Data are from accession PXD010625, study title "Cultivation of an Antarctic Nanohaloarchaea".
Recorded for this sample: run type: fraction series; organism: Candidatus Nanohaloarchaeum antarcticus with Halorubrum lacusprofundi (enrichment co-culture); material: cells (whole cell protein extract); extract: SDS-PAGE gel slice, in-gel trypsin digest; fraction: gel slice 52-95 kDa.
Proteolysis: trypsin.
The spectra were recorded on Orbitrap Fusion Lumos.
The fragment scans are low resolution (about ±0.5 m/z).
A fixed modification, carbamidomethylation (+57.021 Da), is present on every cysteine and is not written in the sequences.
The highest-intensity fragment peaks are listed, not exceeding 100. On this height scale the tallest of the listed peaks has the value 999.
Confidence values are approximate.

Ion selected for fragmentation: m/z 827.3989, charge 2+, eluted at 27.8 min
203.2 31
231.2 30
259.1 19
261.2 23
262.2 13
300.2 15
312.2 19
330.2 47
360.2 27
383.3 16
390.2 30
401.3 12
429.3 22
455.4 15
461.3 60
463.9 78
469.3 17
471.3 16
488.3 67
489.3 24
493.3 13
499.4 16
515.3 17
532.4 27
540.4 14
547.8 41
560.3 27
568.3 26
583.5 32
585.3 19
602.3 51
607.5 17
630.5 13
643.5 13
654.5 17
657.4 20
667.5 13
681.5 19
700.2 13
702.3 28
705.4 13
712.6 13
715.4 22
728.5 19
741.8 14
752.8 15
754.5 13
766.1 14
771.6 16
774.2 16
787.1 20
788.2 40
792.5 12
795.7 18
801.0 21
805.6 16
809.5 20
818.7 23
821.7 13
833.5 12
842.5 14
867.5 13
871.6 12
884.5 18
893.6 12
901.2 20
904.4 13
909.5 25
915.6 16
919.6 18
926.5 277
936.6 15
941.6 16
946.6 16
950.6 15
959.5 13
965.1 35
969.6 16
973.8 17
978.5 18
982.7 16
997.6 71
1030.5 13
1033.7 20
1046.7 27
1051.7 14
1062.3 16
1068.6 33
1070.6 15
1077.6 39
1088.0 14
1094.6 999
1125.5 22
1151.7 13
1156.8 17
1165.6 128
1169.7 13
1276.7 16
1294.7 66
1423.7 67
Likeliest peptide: VMEEAPAPNINPESR 99%
Formula: C69H112N20O25S; Monoisotopic mass: 1652.7828 Da; Precursor mass error: +0.3 ppm; Backbone bonds with an ion: 9 of 14; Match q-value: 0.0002; Residues the ladder does not order: V1-M2, P8-N9, P12-R15
Peaks accounted for: 203.2 [a2]; 231.2 [b2]; 360.2 [b3]; 461.3 [a4]; 463.9 [y8++]; 488.3 [y4]; 489.3 [b4]; 532.4 [a5]; 547.8 [y10++]; 560.3 [b5]; 583.5 [y11++]; 602.3 [y5]; 715.4 [y6]; 818.7 [precursor-H2O++]; 909.5 [y8-NH3]; 926.5 [y8]; 997.6 [y9]; 1077.6 [y10-NH3]; 1094.6 [y10]; 1165.6 [y11]; 1294.7 [y12]; 1423.7 [y13]